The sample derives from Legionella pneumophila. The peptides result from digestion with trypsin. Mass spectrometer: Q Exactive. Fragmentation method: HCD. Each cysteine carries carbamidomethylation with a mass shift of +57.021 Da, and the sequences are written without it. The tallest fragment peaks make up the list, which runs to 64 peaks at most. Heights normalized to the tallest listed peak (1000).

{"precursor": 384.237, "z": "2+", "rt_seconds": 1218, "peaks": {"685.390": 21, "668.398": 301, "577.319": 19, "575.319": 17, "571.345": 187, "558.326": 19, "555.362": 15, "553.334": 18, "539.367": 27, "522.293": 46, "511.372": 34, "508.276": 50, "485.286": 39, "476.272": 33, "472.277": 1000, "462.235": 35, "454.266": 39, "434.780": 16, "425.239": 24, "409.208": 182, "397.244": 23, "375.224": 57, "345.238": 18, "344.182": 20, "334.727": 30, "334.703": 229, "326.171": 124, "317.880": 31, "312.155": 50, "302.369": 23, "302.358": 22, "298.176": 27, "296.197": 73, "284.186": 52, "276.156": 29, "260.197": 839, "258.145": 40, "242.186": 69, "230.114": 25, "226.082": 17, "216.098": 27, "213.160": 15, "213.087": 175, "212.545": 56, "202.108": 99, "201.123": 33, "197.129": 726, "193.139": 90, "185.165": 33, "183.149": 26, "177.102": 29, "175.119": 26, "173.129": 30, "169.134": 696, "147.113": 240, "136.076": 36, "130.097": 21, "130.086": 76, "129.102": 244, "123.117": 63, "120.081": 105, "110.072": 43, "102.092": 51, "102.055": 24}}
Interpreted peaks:
* 129.10 = y1-H2O
* 130.09 = y1-NH3
* 147.11 = y1
* 169.13 = a2
* 197.13 = b2
* 213.09 = int. PD
* 242.19 = y2-H2O
* 260.20 = y2
* 296.20 = b3
* 312.16 = int. VPD
* 326.17 = int. PDI
* 334.70 = y6++
* 375.22 = y3
* 409.21 = int. PVPD
* 425.24 = int. VPDI
* 454.27 = y4-H2O
* 472.28 = y4
* 508.28 = b5
* 522.29 = int. PVPDI
* 553.33 = y5-H2O
* 571.35 = y5
* 668.40 = y6
Sequence: VPVPDIK, 0.99
Mods: none; Intensity explained: 79%; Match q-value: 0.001; Observed mass: 766.459 Da
Probable co-eluting peptide: KGFELTTVEK (3+, m/z 384.55): y2 276.16, b4 462.24, y4 476.27, b5 575.32, y5 577.32